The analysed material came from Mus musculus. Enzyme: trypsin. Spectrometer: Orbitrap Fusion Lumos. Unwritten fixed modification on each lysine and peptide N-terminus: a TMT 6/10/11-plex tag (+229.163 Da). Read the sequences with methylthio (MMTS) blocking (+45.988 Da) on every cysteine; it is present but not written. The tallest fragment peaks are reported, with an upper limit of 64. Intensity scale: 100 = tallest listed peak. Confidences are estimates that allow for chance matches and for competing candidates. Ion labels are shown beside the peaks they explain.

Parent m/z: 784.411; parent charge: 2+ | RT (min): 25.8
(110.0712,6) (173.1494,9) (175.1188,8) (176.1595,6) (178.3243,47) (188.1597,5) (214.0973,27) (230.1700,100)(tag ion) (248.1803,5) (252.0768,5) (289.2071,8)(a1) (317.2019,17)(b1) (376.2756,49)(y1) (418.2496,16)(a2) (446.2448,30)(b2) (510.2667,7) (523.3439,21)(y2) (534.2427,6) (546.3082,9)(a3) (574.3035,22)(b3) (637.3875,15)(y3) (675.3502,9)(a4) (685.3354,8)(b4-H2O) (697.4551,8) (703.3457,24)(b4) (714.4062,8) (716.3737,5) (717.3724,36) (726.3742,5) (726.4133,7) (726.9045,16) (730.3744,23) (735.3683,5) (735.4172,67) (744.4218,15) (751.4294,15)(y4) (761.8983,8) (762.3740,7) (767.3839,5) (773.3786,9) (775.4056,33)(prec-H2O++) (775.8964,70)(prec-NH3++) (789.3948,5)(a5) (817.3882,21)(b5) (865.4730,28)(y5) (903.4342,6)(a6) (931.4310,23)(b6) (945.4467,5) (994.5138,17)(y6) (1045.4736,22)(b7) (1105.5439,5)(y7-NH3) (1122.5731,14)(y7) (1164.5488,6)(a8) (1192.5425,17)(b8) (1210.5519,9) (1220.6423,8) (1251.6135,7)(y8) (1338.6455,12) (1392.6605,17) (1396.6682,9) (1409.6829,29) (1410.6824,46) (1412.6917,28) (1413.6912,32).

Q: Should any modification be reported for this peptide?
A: Negative.

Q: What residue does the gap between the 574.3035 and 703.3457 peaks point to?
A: A residue mass of 129.0426, that of glutamate (E), matches the observed gap of 129.0422.

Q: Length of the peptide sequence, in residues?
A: The peptide is 9 residues long.

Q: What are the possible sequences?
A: SEQENNNFK (prob. 99%)